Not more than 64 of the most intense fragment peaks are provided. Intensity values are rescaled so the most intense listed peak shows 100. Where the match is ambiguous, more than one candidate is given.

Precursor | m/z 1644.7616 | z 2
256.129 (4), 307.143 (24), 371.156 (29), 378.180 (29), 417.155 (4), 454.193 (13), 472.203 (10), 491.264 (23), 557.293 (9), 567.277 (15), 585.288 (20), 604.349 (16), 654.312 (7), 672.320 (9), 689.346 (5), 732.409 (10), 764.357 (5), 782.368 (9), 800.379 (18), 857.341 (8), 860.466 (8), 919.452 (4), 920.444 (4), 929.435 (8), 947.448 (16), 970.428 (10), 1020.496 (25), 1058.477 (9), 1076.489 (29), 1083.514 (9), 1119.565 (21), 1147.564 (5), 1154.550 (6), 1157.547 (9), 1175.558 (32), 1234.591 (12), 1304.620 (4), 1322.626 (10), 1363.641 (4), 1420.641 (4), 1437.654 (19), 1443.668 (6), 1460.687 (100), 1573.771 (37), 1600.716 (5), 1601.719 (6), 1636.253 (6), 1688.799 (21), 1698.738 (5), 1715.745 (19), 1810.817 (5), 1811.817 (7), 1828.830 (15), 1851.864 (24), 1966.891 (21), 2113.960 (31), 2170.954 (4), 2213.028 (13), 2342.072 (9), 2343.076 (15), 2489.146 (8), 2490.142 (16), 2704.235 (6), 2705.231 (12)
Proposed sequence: PSADTLSQFEVFDYDLPEDVC[Carbamidomethyl]QQLLAC[Carbamidomethyl]K
ID confidence: very high, 99%
Could also be: nothing close
Theoretical neutral mass: 3287.5002 Da
Mass error: +2.6 ppm
Bond coverage: 24 of 27
Measured neutral mass: 3287.509 Da
Order not fixed by the main ion series: P1-A3, C27-K28
Annotated peaks: 307.143 is y2; 378.180 is y3; 491.264 is y4; 604.349 is y5; 732.409 is y6; 860.466 is y7; 1020.496 is y8; 1119.565 is y9; 1234.591 is y10; 1363.641 is y11; 1460.687 is y12; 1573.771 is y13; 1688.799 is y14; 1851.864 is y15; 1966.891 is y16; 2113.960 is y17; 2213.028 is y18; 2342.072 is y19; 2489.146 is y20; 2704.235 is y22; 256.129 is b3; 371.156 is b4; 472.203 is b5; 585.288 is b6; 672.320 is b7; 800.379 is b8; 947.448 is b9; 1076.489 is b10; 1175.558 is b11; 1322.626 is b12; 1437.654 is b13; 1600.716 is b14; 1715.745 is b15; 1828.830 is b16; 1443.668 is y12-NH3; 454.193 is b5-H2O; 567.277 is b6-H2O; 654.312 is b7-H2O; 782.368 is b8-H2O; 929.435 is b9-H2O; 1058.477 is b10-H2O; 1157.547 is b11-H2O; 1304.620 is b12-H2O; 1810.817 is b16-H2O; 1811.817 is b16-NH3; 557.293 is a6; 919.452 is a9; 1147.564 is a11; 1636.253 is p-NH3²⁺; 417.155 is int. C[Carbamidomethyl]QQ; 1601.719 is b14+i; 2343.076 is y19+i; 2490.142 is y20+i; 2705.231 is y22+i

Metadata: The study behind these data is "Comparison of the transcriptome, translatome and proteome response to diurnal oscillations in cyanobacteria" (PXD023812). Organism: Synechocystis sp. PCC 6803 substr. GT-I. The sample: strain: PCC 6803 substrain GT-I; material: cells; medium: BG-11; setting: turbidostat photobioreactor, artificial day-night light regime, 7% CO2. Enzyme used for proteolysis: trypsin. Data were collected with HCD fragmentation on Q Exactive HF.